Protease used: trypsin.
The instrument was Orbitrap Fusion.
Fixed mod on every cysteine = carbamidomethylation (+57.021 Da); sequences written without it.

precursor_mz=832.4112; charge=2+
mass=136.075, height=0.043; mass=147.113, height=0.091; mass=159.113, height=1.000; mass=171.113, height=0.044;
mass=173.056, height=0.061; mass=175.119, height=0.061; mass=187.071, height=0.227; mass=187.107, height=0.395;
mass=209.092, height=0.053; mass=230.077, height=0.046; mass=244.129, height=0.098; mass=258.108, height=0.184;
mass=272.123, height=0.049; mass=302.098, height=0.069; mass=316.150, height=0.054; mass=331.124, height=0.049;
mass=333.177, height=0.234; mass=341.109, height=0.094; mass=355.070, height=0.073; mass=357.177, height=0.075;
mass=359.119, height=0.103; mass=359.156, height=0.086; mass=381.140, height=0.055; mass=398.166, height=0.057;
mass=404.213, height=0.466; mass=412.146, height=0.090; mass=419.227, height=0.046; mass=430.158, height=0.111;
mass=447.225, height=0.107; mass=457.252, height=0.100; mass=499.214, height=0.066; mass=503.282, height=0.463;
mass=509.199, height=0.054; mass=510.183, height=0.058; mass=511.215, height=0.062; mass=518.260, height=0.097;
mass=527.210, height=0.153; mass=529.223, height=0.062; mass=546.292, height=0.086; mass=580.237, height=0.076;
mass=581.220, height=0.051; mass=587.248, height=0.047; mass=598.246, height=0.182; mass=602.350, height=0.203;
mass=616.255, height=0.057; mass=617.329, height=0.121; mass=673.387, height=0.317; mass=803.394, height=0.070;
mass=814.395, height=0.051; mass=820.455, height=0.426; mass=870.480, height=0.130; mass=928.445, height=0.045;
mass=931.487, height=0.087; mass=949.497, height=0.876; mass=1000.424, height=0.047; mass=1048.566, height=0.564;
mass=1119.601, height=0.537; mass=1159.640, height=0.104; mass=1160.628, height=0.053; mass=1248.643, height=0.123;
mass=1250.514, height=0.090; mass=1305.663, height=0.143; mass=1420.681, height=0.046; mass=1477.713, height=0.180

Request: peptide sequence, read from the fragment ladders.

The 2+ precursor at m/z 832.4112 corresponds to a neutral mass of 1662.808 Da.

y series, read from the C-terminus, starting from water plus a proton (19.018):
y1 147.113: +128.095 = K
y? 333.177: +186.064 = a gap consistent with W, or A + D, or E + G
y? 404.213: +71.036 = A
y? 503.282: +99.069 = V
y? 602.350: +99.068 = V
y? 673.387: +71.037 = A
y? 820.455: +147.068 = F
y? 949.497: +129.042 = E
y? 1048.566: +99.069 = V
y? 1119.601: +71.035 = A
y? 1248.643: +129.042 = E
y? 1305.663: +57.020 = G
y? 1420.681: +115.018 = D
y? 1477.713: +57.032 = G
Subtract the last y ion from the whole peptide (MH+): 186.10 = a gap consistent with S + V

Here is the b series, read from the N-terminus and starting from a proton (1.007):
b2 187.107: +186.100 = a gap consistent with S + V
b3 244.129: +57.022 = G
b4 359.156: +115.027 = D
b? 616.255: +257.099 = a gap consistent with A + W, or C(+57.02) + P, or E + Q

Reading, N- to C-terminus: [186.100]GDGEAVEFAVVA[186.064]K (unresolved stretches are given as masses).

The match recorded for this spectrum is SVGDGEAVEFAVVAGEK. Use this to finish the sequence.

186.100: SV, 186.100 by calculation
186.064: GE, 186.064 by calculation
Calculated mass 1662.810 Da; observed 1662.808 Da.

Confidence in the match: very high
Labelled peaks: a2 = 159.113, y9 = 949.497, y10 = 1048.566, y11 = 1119.601, y4 = 404.213, y5 = 503.282, y8 = 820.455, b2 = 187.107, y7 = 673.387, y3 = 333.177, internal GE = 187.071, y6 = 602.350, internal GEA = 258.108, b7-H2O = 598.246, y15 = 1477.713, b6-H2O = 527.210, y13 = 1305.663, y12 = 1248.643, internal AVEF = 447.225, internal GDGE = 359.119, b3 = 244.129, y1 = 147.113, y9-H2O = 931.487, b4 = 359.156, internal GEAV = 357.177, internal DGE = 302.098, internal GD = 173.056, b7 = 616.255, b5-H2O = 398.166, y3-NH3 = 316.150, internal VGD = 272.123, y14 = 1420.681, internal GDG = 230.077, internal AV = 171.113